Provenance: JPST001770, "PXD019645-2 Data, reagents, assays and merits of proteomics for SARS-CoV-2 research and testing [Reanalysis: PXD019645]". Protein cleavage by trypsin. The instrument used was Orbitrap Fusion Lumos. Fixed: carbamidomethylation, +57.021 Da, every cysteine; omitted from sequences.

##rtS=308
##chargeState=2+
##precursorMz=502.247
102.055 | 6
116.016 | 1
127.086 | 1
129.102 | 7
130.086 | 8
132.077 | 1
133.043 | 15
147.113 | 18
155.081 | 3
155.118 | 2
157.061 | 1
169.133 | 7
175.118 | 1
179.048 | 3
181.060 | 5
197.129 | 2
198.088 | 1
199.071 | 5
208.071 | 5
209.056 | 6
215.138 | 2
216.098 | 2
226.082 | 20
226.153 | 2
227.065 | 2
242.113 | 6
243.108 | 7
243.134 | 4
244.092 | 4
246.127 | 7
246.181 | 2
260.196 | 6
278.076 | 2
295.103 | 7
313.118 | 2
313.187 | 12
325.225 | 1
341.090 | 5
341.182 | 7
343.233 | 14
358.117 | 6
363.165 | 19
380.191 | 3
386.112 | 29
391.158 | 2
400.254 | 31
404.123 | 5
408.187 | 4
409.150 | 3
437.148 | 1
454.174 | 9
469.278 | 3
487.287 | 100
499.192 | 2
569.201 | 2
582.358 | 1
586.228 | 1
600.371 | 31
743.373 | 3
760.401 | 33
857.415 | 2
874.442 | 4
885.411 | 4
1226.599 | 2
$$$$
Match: ENCISGPVK, 99%
Formula: C41H70N12O15S | Matched intensity: 72% | Bonds covered: 8 of 8 | Measured neutral mass: 1002.479 Da | Residues whose order the peaks leave open: none
Ion assignments:
  102.055 a1
  127.086 GP-CO internal
  129.102 y1-H2O
  130.086 y1-NH3
  133.043 immonium C(cam)
  147.113 y1
  155.081 GP internal
  169.133 PV-CO internal
  197.129 PV internal
  216.098 a2
  226.082 b2-H2O
  227.065 b2-NH3
  242.113 SGP internal
  244.092 b2
  246.181 y2
  325.225 y3-H2O
  341.182 SGPV internal
  343.233 y3
  386.112 b3-H2O
  400.254 y4
  404.123 b3
  469.278 y5-H2O
  487.287 y5
  499.192 b4-H2O
  582.358 y6-H2O
  586.228 b5-H2O
  600.371 y6
  743.373 y7-NH3
  760.401 y7
  857.415 y8-NH3
  874.442 y8